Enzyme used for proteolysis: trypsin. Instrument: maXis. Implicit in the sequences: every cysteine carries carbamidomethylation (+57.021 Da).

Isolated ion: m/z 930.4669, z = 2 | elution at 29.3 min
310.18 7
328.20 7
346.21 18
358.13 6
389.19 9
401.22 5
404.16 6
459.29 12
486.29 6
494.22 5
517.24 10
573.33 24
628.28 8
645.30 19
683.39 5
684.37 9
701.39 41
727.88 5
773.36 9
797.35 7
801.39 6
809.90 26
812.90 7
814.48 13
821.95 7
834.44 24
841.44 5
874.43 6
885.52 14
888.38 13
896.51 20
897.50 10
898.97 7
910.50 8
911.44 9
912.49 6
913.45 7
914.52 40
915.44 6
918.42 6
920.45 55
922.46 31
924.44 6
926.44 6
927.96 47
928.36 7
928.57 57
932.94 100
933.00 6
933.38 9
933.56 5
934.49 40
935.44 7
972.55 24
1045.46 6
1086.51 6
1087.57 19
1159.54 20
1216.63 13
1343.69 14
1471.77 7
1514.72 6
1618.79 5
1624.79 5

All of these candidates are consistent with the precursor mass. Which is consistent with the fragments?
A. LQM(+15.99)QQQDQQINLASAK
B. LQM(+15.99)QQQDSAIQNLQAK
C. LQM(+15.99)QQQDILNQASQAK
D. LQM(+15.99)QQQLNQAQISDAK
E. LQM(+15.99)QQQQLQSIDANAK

LQM(+15.99)QQQDSAIQNLQAK, candidate B.

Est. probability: 99%
Ion assignments:
y(6): 701.39
y(14)^2: 809.90
y(5): 573.33
y(9): 972.55
b(10): 1159.54
b(5): 645.30
y(10): 1087.57
y(3): 346.21
y(12): 1343.69
y(8): 885.52
b(7): 888.38
y(7): 814.48
y(4): 459.29
b(4): 517.24
b(6): 773.36
y(6)-17: 684.37
b(3): 389.19
b(5)-17: 628.28
y(3)-18: 328.20
y(13): 1471.77
QM(+15.99)Q internal: 404.16
y(14)-17^2: 801.39
b(13): 1514.72
y(14): 1618.79
b(14)-18: 1624.79